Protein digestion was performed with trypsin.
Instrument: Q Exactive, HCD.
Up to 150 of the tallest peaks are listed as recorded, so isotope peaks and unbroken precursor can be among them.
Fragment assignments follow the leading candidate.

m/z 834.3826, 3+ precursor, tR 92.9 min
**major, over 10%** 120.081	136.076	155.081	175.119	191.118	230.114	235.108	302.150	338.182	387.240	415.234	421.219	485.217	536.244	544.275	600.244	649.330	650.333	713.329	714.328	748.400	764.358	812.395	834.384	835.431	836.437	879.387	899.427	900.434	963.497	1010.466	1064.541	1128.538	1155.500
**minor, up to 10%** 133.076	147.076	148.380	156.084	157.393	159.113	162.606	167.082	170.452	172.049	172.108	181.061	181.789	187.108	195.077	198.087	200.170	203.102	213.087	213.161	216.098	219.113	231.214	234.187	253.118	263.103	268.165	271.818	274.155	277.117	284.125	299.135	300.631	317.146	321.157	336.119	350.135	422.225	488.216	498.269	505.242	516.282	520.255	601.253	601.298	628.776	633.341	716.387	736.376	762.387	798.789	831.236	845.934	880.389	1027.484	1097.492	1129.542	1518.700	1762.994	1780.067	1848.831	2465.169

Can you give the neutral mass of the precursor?
2500.126 Da, which is the difference m/z − 1.00728 multiplied by 3.

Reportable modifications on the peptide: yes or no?
Yes. Mods: oxidation on M19.

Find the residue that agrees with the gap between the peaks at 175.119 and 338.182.
A residue mass of 163.063, that of tyrosine (Y), matches the observed gap of 163.063.

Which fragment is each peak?
y5 at 713.33, imm F at 120.08, y7 at 899.43, y4 at 600.24, y5-CH4SO at 649.33, int. PGF at 302.15, y7-CH4SO at 835.43, y3 at 485.22, y6 at 812.40, int. PGFIE at 544.28, y5 isotope at 714.33, imm Y at 136.08, y4-CH4SO at 536.24, y6-CH4SO at 748.40, int. PGFI at 415.23, y7 isotope at 900.43, y1 at 175.12, y7-CH4SO isotope at 836.44, int. TQ at 230.11, y9 at 1128.54, int. PG at 155.08, int. DF-CO at 235.11, y8-NH3 at 1010.47, y3-CH4SO at 421.22, y2 at 338.18, y9-CH4SO at 1064.54, precursor+++ at 834.38, y5-CH4SO isotope at 650.33, a2 at 191.12, int. QS-H2O at 198.09, int. SV at 187.11, b6 at 633.34, b5 at 520.26, b10 at 1097.49, int. PGFIEG at 601.30, int. TQS-H2O at 299.14, int. GYD at 336.12, y8-H2O++ at 505.24, y8 at 1027.48, b2 at 219.11, int. DF at 263.10, int. QS at 216.10, y2-NH3 at 321.16, b7 at 762.39, y9 isotope at 1129.54, y4 isotope at 601.25, y3-CH4SO isotope at 422.23, y4++ at 300.63, int. EGY at 350.14, int. TQS at 317.15, int. FE at 277.12, int. SV-CO at 159.11, int. VL at 213.16, int. PG isotope at 156.08

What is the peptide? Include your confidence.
{"FAPGFIEGYDFETQSVLDM[+15.9949]YR": "99%"}